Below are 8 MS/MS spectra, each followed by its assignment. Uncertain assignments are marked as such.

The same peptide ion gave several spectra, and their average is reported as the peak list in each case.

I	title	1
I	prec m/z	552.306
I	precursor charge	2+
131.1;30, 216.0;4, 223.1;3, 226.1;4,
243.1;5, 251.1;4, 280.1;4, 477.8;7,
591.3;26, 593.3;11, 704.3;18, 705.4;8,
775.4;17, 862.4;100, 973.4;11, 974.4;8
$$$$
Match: LQSALSSLER
Est. probability: 90%
Lower-ranked matches: none close
Assigned peaks: 591.3 -> y5; 704.3 -> y6; 775.4 -> y7; 862.4 -> y8; 973.4 -> y9-NH3; 705.4 -> y6 M+1; 974.4 -> y9-NH3 M+1

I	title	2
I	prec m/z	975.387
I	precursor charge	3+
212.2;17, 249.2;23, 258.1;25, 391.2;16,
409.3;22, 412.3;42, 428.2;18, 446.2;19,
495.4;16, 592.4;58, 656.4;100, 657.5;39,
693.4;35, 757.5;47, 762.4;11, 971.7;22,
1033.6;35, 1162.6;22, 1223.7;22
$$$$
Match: NDSEENFFEASDDFDEFETPM[Oxidation]HQK
Est. probability: 90%
Lower-ranked matches: none close
Assigned peaks: 412.3 -> y3; 656.4 -> y5; 757.5 -> y6; 1033.6 -> y8; 1162.6 -> y9; 971.7 -> y16++; 446.2 -> b4; 592.4 -> b10++; 693.4 -> b12++; 258.1 -> y2-NH3; 212.2 -> b2-H2O; 428.2 -> b4-H2O; 657.5 -> y5 M+1

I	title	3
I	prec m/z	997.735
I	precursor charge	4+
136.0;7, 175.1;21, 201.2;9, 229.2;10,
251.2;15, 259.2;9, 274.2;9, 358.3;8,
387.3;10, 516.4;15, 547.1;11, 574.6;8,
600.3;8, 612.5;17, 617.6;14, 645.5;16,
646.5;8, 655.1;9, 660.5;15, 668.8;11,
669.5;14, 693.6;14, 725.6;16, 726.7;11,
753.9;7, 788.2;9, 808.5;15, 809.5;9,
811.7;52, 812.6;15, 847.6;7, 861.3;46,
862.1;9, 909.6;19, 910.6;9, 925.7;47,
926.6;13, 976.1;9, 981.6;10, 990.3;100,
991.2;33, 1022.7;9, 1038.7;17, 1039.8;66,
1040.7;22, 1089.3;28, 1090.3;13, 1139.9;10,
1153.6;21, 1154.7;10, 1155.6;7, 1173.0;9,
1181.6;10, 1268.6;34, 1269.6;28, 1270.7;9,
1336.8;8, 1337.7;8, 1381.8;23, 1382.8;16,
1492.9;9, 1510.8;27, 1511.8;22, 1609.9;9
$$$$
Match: LHAYDQHLNMILGDVEEVVTTVEIDDETYEEIVR
Est. probability: 99%
Lower-ranked matches: none close
Assigned peaks: 175.1 -> y1; 274.2 -> y2; 387.3 -> y3; 516.4 -> y4; 645.5 -> y5; 808.5 -> y6; 909.6 -> y7; 1038.7 -> y8; 1153.6 -> y9; 1268.6 -> y10; 1381.8 -> y11; 1510.8 -> y12; 1609.9 -> y13; 251.2 -> b2; 600.3 -> b5; 547.1 -> b9++; 612.5 -> b10++; 1336.8 -> b11; 725.6 -> b12++; 753.9 -> b13++; 811.7 -> b14++; 861.3 -> b15++; 925.7 -> b16++; 990.3 -> b17++; 1039.8 -> b18++; 693.6 -> b18+++; 1089.3 -> b19++; 1139.9 -> b20++; 136.0 -> Y immonium; 646.5 -> y5 M+1; 809.5 -> y6 M+1; 910.6 -> y7 M+1; 1154.7 -> y9 M+1; 1269.6 -> y10 M+1; 1337.7 -> b11 M+1; 1382.8 -> y11 M+1; 1511.8 -> y12 M+1

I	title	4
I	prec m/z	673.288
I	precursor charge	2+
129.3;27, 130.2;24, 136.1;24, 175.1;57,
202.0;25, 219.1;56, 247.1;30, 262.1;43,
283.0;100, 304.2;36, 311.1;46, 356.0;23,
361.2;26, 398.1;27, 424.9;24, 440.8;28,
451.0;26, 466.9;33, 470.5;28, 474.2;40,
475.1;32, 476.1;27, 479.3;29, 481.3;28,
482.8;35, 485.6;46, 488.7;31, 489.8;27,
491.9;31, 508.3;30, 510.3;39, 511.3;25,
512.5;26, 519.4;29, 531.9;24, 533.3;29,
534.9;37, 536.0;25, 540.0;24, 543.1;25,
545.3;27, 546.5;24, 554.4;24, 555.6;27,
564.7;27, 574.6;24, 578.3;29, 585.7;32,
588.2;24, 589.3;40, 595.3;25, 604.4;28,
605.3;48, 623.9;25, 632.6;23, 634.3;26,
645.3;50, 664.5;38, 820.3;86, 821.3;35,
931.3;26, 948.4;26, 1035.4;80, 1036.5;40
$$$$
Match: M[Oxidation]YSQSQEDVSR
Est. probability: 99%
Lower-ranked matches: none close
Assigned peaks: 175.1 -> y1; 262.1 -> y2; 361.2 -> y3; 605.3 -> y5; 820.3 -> y7; 948.4 -> y8; 1035.4 -> y9; 311.1 -> b2; 398.1 -> b3; 588.2 -> y5-NH3; 283.0 -> a2; 664.5 -> precursor-H2O++; 136.1 -> Y immonium; 821.3 -> y7 M+1; 1036.5 -> y9 M+1

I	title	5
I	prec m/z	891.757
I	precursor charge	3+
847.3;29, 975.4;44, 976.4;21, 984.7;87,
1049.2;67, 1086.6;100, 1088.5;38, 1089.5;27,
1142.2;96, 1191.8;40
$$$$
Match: QYVWEAVADSSSYVIKEETDPEK
Est. probability: 90%
Lower-ranked matches: none close
Assigned peaks: 847.3 -> y7; 975.4 -> y8; 1088.5 -> y9; 984.7 -> y18++; 1049.2 -> y19++; 1142.2 -> y20++; 1191.8 -> y21++; 976.4 -> y8 M+1; 1089.5 -> y9 M+1

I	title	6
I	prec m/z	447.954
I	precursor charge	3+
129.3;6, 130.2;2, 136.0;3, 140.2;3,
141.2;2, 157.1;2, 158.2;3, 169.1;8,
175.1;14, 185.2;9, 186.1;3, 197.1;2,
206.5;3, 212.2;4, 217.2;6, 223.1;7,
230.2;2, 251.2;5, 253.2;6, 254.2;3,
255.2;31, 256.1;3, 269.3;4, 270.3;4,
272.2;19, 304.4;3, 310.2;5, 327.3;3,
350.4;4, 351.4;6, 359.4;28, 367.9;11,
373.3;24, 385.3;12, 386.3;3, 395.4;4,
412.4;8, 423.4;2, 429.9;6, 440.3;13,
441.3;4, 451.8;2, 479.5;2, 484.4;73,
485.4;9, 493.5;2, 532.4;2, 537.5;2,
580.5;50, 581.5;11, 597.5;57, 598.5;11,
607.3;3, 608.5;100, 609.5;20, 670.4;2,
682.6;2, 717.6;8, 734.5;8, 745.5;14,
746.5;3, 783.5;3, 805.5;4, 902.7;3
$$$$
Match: LRGIPAHIVIPR
Est. probability: 99%
Lower-ranked matches: none close
Assigned peaks: 175.1 -> y1; 272.2 -> y2; 385.3 -> y3; 484.4 -> y4; 597.5 -> y5; 734.5 -> y6; 367.9 -> y6++; 805.5 -> y7; 902.7 -> y8; 327.3 -> b3; 440.3 -> b4; 537.5 -> b5; 608.5 -> b6; 745.5 -> b7; 373.3 -> b7++; 429.9 -> b8++; 479.5 -> b9++; 158.2 -> y1-NH3; 255.2 -> y2-NH3; 253.2 -> b2-NH3; 310.2 -> b3-NH3; 423.4 -> b4-NH3; 412.4 -> a4; 580.5 -> y5-NH3 or a6; 386.3 -> y3 M+1; 441.3 -> b4 M+1; 485.4 -> y4 M+1; 598.5 -> y5 M+1; 609.5 -> b6 M+1; 746.5 -> b7 M+1

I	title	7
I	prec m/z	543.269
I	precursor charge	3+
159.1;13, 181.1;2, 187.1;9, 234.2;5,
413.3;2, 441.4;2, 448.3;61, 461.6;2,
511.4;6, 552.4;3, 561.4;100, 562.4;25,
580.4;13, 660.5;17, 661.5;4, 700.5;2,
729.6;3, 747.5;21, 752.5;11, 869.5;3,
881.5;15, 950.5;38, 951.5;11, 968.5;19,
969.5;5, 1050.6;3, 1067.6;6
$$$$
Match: LHETVDGESVIEGSR
Est. probability: 90%
Lower-ranked matches: none close
Assigned peaks: 448.3 -> y4; 561.4 -> y5; 660.5 -> y6; 747.5 -> y7; 580.4 -> b5; 752.5 -> b7; 881.5 -> b8; 441.4 -> b8++; 968.5 -> b9; 1067.6 -> b10; 729.6 -> y7-H2O; 234.2 -> b2-NH3; 950.5 -> b9-H2O; 552.4 -> a5; 661.5 -> y6 M+1; 951.5 -> b9-H2O M+1; 969.5 -> b9 M+1

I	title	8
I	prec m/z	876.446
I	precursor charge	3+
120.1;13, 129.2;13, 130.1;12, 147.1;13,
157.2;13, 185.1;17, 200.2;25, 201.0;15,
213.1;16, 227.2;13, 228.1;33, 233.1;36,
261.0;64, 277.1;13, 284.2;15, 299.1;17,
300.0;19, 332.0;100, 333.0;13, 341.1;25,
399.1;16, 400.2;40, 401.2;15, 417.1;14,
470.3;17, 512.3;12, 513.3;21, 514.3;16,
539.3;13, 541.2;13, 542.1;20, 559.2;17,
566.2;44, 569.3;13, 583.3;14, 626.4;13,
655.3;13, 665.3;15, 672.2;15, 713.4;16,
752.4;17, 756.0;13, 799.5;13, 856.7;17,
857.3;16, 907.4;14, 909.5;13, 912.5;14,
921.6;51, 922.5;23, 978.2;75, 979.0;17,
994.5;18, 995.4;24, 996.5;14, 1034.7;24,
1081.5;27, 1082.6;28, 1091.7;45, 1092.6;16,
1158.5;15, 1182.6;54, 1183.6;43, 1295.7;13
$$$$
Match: MEAINLIEDSTN[Deamidated]ITSSGHSLLGPVK
Est. probability: 65%
Lower-ranked matches: MEAIN[Deamidated]LIEDSTNITSSGHSLLGPVK (prob. 30%)
Localization is not certain.
Assigned peaks, assuming the first: 147.1 -> y1; 400.2 -> y4; 513.3 -> y5; 626.4 -> y6; 713.4 -> y7; 907.4 -> y9; 994.5 -> y10; 1081.5 -> y11; 1182.6 -> y12; 1295.7 -> y13; 857.3 -> y17++; 921.6 -> y18++; 978.2 -> y19++; 1091.7 -> y21++; 261.0 -> b2; 332.0 -> b3; 559.2 -> b5; 672.2 -> b6; 228.1 -> y2-H2O; 542.1 -> b5-NH3; 655.3 -> b6-NH3; 233.1 -> a2; 417.1 -> a4; 541.2 -> b5-H2O or y11++; 401.2 -> y4 M+1; 1183.6 -> y12 M+1

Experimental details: The analysed material came from Zea mays. The experiment used HCD for fragmentation. Low-resolution MS/MS; allow 0.5 m/z on fragment masses.